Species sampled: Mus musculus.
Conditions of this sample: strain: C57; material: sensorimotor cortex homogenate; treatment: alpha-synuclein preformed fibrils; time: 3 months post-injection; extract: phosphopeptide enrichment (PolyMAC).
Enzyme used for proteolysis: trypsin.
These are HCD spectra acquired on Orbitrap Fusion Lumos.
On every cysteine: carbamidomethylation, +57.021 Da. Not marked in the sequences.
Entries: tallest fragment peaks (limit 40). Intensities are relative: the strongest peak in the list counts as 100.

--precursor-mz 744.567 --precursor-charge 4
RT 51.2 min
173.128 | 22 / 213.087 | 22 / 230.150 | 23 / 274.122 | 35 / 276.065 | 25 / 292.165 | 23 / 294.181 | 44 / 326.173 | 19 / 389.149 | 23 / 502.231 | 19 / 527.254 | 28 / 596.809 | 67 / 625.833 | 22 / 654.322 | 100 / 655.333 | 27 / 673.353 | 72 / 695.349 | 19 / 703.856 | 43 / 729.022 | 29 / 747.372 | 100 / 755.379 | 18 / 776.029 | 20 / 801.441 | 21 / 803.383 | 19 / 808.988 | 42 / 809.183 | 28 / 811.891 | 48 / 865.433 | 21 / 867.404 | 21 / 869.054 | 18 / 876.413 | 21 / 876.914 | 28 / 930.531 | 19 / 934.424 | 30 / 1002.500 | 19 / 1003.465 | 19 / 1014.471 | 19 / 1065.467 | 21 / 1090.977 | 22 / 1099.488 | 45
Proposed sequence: ICDYKS(+79.97)FDDEESVDGNRPSSAASAFK
Probability: 80%
Other possibilities: ICDY(+79.97)KSFDDEESVDGNRPSSAASAFK (10%)
The fragments leave the site open.
Protein match: CLIP-associating protein 2 (Clasp2, Q8BRT1)
Residues: 9-34
Precursor neutral mass: 2974.239 Da
Assignments, taking the likeliest candidate: y15^2+ (747.372) | y13^2+ (654.322) | y12^2+ (596.809) | y16^2+ (811.891) | y21-H3PO4^2+ (1099.488) | y2 (294.181) | y14^2+ (703.856) | b2 (274.122) | y17^2+ M+1 (876.914) | CD internal (276.065) | b3 (389.149) | YK internal (292.165) | y17-H2O^2+ (867.404) | y17^2+ (876.413) | y16-NH3^2+ (803.383)